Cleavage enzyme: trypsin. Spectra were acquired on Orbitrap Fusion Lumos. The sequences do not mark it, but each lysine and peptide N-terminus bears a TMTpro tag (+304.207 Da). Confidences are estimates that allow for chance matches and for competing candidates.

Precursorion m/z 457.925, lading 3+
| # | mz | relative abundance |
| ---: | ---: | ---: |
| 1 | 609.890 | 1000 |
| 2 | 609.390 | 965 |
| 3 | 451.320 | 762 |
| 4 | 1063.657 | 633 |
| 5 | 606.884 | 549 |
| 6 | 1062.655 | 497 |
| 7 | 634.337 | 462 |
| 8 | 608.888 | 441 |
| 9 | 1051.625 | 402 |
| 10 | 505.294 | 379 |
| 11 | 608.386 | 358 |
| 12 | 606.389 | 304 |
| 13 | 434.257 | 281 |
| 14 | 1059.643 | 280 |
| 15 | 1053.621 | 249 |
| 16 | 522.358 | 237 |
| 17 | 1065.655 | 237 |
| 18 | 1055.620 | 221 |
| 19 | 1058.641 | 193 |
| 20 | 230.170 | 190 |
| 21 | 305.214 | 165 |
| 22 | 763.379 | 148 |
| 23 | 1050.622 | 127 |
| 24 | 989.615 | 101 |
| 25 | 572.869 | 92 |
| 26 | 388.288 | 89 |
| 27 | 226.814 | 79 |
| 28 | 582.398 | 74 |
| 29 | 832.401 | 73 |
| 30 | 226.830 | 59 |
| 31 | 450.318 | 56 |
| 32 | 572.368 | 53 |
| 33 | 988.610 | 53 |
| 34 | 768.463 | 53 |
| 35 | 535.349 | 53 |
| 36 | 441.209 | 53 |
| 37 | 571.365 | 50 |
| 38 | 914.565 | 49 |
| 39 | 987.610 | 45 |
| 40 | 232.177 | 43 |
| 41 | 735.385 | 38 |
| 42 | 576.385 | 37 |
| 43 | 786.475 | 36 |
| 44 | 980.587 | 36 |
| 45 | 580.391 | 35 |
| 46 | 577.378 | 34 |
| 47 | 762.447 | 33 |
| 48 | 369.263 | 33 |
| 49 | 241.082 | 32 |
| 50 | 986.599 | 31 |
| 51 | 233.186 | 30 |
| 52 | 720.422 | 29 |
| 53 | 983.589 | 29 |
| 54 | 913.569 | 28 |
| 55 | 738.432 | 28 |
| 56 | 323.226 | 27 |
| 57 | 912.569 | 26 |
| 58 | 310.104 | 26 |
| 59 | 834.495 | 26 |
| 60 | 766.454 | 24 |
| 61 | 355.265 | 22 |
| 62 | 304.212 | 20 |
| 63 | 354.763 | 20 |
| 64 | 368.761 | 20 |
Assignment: EAEESAK
Match probability: 99%
Formula: C46[13C]14H100N10[15N]4O21; Explained intensity: 33%; Order not fixed by the main ion series: none
Assigned peaks:
305.21: whole tag
434.26: b1
451.32: y1
505.29: b2
522.36: y2
609.39: y3
634.34: b3
720.42: y4-H2O
735.39: a4
738.43: y4
763.38: b4
832.40: b5-H2O